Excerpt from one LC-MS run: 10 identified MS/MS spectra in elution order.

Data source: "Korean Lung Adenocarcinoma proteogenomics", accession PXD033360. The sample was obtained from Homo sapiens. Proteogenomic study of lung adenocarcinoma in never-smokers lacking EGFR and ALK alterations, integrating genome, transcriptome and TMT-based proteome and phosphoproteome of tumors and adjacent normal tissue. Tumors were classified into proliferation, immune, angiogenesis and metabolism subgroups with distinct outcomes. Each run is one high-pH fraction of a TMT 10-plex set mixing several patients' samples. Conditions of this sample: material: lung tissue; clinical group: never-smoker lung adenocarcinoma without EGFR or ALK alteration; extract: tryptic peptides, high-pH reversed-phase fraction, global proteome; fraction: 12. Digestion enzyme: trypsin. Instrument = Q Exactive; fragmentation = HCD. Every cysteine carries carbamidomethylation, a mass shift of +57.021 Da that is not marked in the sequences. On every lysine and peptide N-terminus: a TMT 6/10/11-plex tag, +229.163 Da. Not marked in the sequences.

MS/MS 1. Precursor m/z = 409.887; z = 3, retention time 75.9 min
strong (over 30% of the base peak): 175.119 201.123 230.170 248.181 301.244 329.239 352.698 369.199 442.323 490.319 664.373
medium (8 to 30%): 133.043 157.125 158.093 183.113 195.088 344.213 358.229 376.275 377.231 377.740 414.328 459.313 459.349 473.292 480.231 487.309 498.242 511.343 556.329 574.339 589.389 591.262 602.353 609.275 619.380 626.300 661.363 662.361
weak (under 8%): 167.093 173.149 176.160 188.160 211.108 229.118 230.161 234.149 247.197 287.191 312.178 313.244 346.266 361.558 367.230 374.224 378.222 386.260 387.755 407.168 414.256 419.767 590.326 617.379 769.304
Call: VICQEGHR 99%
Bonds covered: 7 of 7; Stretches of unproven order: none
Peak labels:
m/z 175.119: y1
m/z 312.178: y2
m/z 369.199: y3
m/z 498.242: y4
m/z 626.300: y5
m/z 329.239: b1
m/z 442.323: b2
m/z 602.353: b3
m/z 158.093: y1-NH3
m/z 480.231: y4-H2O
m/z 609.275: y5-NH3
m/z 769.304: y6-NH3
m/z 301.244: a1
m/z 414.328: a2
m/z 133.043: imm C(cam)
m/z 230.170: tag ion

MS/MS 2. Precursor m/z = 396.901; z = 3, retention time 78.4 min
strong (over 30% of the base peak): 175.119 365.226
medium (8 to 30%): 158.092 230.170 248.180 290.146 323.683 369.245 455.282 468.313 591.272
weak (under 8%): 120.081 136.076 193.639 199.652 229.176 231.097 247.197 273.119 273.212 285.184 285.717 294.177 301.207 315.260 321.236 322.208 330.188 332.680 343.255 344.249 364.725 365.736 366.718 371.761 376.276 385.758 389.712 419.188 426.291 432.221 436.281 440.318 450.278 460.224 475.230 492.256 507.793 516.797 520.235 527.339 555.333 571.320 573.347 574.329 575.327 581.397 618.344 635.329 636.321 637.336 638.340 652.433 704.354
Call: RVLATEDR 99%
Bonds covered: 7 of 7; Stretches of unproven order: none
Peak labels:
m/z 175.119: y1
m/z 290.146: y2
m/z 419.188: y3
m/z 520.235: y4
m/z 591.272: y5
m/z 704.354: y6
m/z 193.639: b1^2+
m/z 385.758: b5^2+
m/z 450.278: b6^2+
m/z 507.793: b7^2+
m/z 158.092: y1-NH3
m/z 273.119: y2-NH3
m/z 468.313: b2-NH3
m/z 581.397: b3-NH3
m/z 652.433: b4-NH3
m/z 230.170: tag ion

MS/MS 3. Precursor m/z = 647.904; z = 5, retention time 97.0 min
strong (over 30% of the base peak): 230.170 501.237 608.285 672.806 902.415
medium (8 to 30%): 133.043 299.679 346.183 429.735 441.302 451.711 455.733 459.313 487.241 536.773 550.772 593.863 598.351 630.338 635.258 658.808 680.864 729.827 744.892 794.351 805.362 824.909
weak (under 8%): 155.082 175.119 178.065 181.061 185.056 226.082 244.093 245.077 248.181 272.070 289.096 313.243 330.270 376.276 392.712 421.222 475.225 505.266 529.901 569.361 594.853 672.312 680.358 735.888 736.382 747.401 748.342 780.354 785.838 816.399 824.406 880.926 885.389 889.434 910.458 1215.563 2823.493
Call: RPDGEGCVDENECQTKPGICENGR 99%
Bonds covered: 19 of 23; Stretches of unproven order: R1-D3, G4-E5, N22-G23
Peak labels:
m/z 175.119: y1
m/z 346.183: y3
m/z 475.225: y4
m/z 635.258: y5
m/z 748.342: y6
m/z 805.362: y7
m/z 902.415: y8
m/z 451.711: y8^2+
m/z 630.338: y9^2+
m/z 680.864: y10^2+
m/z 744.892: y11^2+
m/z 824.909: y12^2+
m/z 889.434: y13^2+
m/z 598.351: b3
m/z 299.679: b3^2+
m/z 392.712: b5^2+
m/z 421.222: b6^2+
m/z 501.237: b7^2+
m/z 550.772: b8^2+
m/z 1215.563: b9
m/z 608.285: b9^2+
m/z 672.806: b10^2+
m/z 729.827: b11^2+
m/z 794.351: b12^2+
m/z 885.389: y8-NH3
m/z 735.888: y11-H2O^2+
m/z 736.382: y11-NH3^2+
m/z 816.399: y12-NH3^2+
m/z 824.406: b6-NH3
m/z 785.838: b12-NH3^2+
m/z 155.082: internal-PG
m/z 226.082: internal-EN-H2O
m/z 244.093: internal-EN
m/z 245.077: internal-DE
m/z 289.096: internal-CQ
m/z 441.302: internal-TK-H2O
m/z 459.313: internal-TK
m/z 747.401: internal-CQTK
m/z 133.043: imm C(cam)
m/z 230.170: tag ion

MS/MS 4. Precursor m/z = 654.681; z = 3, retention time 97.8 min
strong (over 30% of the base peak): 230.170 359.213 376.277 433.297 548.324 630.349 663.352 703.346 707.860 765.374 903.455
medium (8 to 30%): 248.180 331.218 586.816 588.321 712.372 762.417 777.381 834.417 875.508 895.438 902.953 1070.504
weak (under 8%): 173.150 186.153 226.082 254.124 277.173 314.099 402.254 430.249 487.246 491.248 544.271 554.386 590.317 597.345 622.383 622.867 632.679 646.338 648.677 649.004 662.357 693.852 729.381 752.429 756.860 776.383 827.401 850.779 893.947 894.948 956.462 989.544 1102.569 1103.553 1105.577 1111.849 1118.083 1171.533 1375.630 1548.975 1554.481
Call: EAGTDNRNIVDDGK 99%
Bonds covered: 11 of 13; Stretches of unproven order: G3-T4, N6-R7
Peak labels:
m/z 376.277: y1
m/z 433.297: y2
m/z 548.324: y3
m/z 663.352: y4
m/z 762.417: y5
m/z 875.508: y6
m/z 989.544: y7
m/z 630.349: y9^2+
m/z 359.213: b1
m/z 430.249: b2
m/z 588.321: b4
m/z 703.346: b5
m/z 487.246: b7^2+
m/z 544.271: b8^2+
m/z 707.860: b11^2+
m/z 765.374: b12^2+
m/z 729.381: y11-H2O^2+
m/z 956.462: b7-NH3
m/z 1070.504: b8-NH3
m/z 756.860: b12-NH3^2+
m/z 331.218: a1
m/z 402.254: a2
m/z 648.677: prec-H2O^3+
m/z 649.004: prec-NH3^3+
m/z 230.170: tag ion

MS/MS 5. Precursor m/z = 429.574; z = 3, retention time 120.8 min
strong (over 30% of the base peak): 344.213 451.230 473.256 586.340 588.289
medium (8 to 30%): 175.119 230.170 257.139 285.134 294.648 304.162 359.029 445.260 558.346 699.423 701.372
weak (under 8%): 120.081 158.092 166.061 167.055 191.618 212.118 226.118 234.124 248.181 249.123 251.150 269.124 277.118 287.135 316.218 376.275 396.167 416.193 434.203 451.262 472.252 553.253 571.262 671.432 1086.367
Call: NELLHFER 99%
Bonds covered: 7 of 7; Stretches of unproven order: none
Peak labels:
m/z 175.119: y1
m/z 304.162: y2
m/z 451.230: y3
m/z 226.118: y3^2+
m/z 588.289: y4
m/z 294.648: y4^2+
m/z 701.372: y5
m/z 472.252: y7^2+
m/z 344.213: b1
m/z 473.256: b2
m/z 586.340: b3
m/z 699.423: b4
m/z 158.092: y1-NH3
m/z 287.135: y2-NH3
m/z 434.203: y3-NH3
m/z 571.262: y4-NH3
m/z 316.218: a1
m/z 445.260: a2
m/z 558.346: a3
m/z 671.432: a4
m/z 249.123: internal-FE-CO
m/z 251.150: internal-LH
m/z 257.139: internal-HF-CO
m/z 277.118: internal-FE
m/z 285.134: internal-HF
m/z 120.081: imm F
m/z 230.170: tag ion

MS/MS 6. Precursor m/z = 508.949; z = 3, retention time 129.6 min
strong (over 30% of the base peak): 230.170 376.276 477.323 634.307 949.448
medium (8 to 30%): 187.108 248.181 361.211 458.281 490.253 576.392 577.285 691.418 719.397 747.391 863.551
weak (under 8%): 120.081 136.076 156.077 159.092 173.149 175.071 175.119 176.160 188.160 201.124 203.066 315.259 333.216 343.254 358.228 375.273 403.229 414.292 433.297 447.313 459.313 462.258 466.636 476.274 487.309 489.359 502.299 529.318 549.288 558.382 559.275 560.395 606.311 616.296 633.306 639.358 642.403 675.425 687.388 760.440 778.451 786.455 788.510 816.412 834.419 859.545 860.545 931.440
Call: MESGLSDVTK 99%
Bonds covered: 9 of 9; Stretches of unproven order: none
Peak labels:
m/z 376.276: y1
m/z 477.323: y2
m/z 576.392: y3
m/z 691.418: y4
m/z 778.451: y5
m/z 361.211: b1
m/z 490.253: b2
m/z 577.285: b3
m/z 634.307: b4
m/z 747.391: b5
m/z 834.419: b6
m/z 949.448: b7
m/z 459.313: y2-H2O
m/z 558.382: y3-H2O
m/z 760.440: y5-H2O
m/z 559.275: b3-H2O
m/z 616.296: b4-H2O
m/z 816.412: b6-H2O
m/z 931.440: b7-H2O
m/z 333.216: a1
m/z 462.258: a2
m/z 549.288: a3
m/z 606.311: a4
m/z 719.397: a5
m/z 175.071: internal-SD-CO
m/z 201.124: internal-LS
m/z 203.066: internal-SD
m/z 230.170: tag ion

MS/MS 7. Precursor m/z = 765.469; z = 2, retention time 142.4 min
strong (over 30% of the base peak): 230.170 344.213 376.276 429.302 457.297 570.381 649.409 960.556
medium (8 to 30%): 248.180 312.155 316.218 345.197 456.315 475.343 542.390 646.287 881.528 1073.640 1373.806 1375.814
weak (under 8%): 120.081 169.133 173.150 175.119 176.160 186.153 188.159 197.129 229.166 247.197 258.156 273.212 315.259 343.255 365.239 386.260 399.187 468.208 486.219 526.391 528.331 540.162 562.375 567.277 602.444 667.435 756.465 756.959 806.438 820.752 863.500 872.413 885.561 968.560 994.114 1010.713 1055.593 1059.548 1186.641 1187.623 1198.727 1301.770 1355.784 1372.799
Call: NILPVDSSVK 99%
Bonds covered: 8 of 9; Stretches of unproven order: V5-D6
Peak labels:
m/z 376.276: y1
m/z 475.343: y2
m/z 562.375: y3
m/z 649.409: y4
m/z 863.500: y6
m/z 960.556: y7
m/z 1073.640: y8
m/z 344.213: b1
m/z 457.297: b2
m/z 570.381: b3
m/z 667.435: b4
m/z 881.528: b6
m/z 968.560: b7
m/z 1055.593: b8
m/z 316.218: a1
m/z 429.302: a2
m/z 542.390: a3
m/z 756.465: prec-H2O^2+
m/z 756.959: prec-NH3^2+
m/z 169.133: internal-PV-CO
m/z 197.129: internal-PV
m/z 312.155: internal-PVD
m/z 399.187: internal-PVDS
m/z 486.219: internal-PVDSS
m/z 230.170: tag ion

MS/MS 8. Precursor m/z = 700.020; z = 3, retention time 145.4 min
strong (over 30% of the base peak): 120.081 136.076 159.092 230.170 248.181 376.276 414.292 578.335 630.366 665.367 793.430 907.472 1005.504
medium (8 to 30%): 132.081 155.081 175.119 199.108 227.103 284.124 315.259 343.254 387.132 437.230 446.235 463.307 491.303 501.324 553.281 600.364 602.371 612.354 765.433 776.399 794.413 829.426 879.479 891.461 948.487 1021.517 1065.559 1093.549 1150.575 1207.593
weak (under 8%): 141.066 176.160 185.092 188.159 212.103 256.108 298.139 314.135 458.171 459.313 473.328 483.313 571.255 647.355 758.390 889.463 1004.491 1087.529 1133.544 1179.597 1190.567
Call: LASEYNWGGPESSDK 99%
Bonds covered: 14 of 14; Stretches of unproven order: none
Peak labels:
m/z 376.276: y1
m/z 491.303: y2
m/z 578.335: y3
m/z 665.367: y4
m/z 794.413: y5
m/z 891.461: y6
m/z 446.235: y6^2+
m/z 948.487: y7
m/z 1005.504: y8
m/z 343.254: b1
m/z 414.292: b2
m/z 501.324: b3
m/z 630.366: b4
m/z 793.430: b5
m/z 907.472: b6
m/z 1093.549: b7
m/z 1150.575: b8
m/z 1207.593: b9
m/z 647.355: y4-H2O
m/z 776.399: y5-H2O
m/z 437.230: y6-H2O^2+
m/z 483.313: b3-H2O
m/z 612.354: b4-H2O
m/z 889.463: b6-H2O
m/z 1133.544: b8-NH3
m/z 1190.567: b9-NH3
m/z 315.259: a1
m/z 473.328: a3
m/z 602.371: a4
m/z 765.433: a5
m/z 879.479: a6
m/z 1065.559: a7
m/z 1179.597: a9
m/z 155.081: internal-GP
m/z 199.108: internal-PE-CO
m/z 212.103: internal-GGP
m/z 227.103: internal-PE
m/z 284.124: internal-GPE
m/z 314.135: internal-PES
m/z 136.076: imm Y
m/z 159.092: imm W
m/z 230.170: tag ion

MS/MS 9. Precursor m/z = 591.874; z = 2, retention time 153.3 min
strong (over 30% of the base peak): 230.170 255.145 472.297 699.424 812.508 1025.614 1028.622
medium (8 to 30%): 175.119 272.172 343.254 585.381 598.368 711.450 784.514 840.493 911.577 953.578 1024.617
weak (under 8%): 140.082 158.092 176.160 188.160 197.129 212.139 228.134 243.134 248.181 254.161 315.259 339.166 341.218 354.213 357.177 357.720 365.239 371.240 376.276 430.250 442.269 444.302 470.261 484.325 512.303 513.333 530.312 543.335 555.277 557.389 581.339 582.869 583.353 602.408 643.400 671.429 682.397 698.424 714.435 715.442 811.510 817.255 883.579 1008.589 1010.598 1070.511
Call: LELNIVPR 99%
Bonds covered: 7 of 7; Stretches of unproven order: none
Peak labels:
m/z 175.119: y1
m/z 272.172: y2
m/z 371.240: y3
m/z 484.325: y4
m/z 598.368: y5
m/z 711.450: y6
m/z 840.493: y7
m/z 343.254: b1
m/z 472.297: b2
m/z 585.381: b3
m/z 699.424: b4
m/z 812.508: b5
m/z 911.577: b6
m/z 158.092: y1-NH3
m/z 254.161: y2-H2O
m/z 255.145: y2-NH3
m/z 354.213: y3-NH3
m/z 581.339: y5-NH3
m/z 682.397: b4-NH3
m/z 315.259: a1
m/z 444.302: a2
m/z 557.389: a3
m/z 671.429: a4
m/z 784.514: a5
m/z 883.579: a6
m/z 582.869: prec-H2O^2+
m/z 197.129: internal-VP
m/z 228.134: internal-LN
m/z 243.134: internal-EL
m/z 339.166: internal-ELN-H2O
m/z 341.218: internal-LNI
m/z 357.177: internal-ELN
m/z 470.261: internal-ELNI
m/z 230.170: tag ion

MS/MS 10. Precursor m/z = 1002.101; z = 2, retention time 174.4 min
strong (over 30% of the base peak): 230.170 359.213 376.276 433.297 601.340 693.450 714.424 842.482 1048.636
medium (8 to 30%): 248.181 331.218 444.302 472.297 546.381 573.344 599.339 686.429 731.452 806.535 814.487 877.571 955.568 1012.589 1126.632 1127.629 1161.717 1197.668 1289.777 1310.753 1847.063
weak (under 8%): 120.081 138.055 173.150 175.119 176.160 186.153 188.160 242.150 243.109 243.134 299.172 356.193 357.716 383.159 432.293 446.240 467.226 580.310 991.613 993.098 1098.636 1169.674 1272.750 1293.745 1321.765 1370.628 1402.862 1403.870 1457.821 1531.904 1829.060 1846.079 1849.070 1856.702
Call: ELELQIGNALFIGK 99%
Bonds covered: 13 of 13; Stretches of unproven order: none
Peak labels:
m/z 376.276: y1
m/z 433.297: y2
m/z 546.381: y3
m/z 693.450: y4
m/z 806.535: y5
m/z 877.571: y6
m/z 991.613: y7
m/z 1048.636: y8
m/z 1161.717: y9
m/z 1289.777: y10
m/z 1402.862: y11
m/z 1531.904: y12
m/z 359.213: b1
m/z 472.297: b2
m/z 601.340: b3
m/z 714.424: b4
m/z 842.482: b5
m/z 955.568: b6
m/z 1012.589: b7
m/z 1126.632: b8
m/z 1197.668: b9
m/z 1310.753: b10
m/z 1457.821: b11
m/z 1272.750: y10-NH3
m/z 814.487: y13-NH3^2+
m/z 331.218: a1
m/z 444.302: a2
m/z 573.344: a3
m/z 686.429: a4
m/z 1098.636: a8
m/z 1169.674: a9
m/z 993.098: prec-H2O^2+
m/z 242.150: internal-LQ
m/z 243.109: internal-GNA
m/z 243.134: internal-LE
m/z 299.172: internal-QIG
m/z 356.193: internal-IGNA
m/z 446.240: internal-NALF
m/z 120.081: imm F
m/z 230.170: tag ion
m/z 1127.629: b8 M+1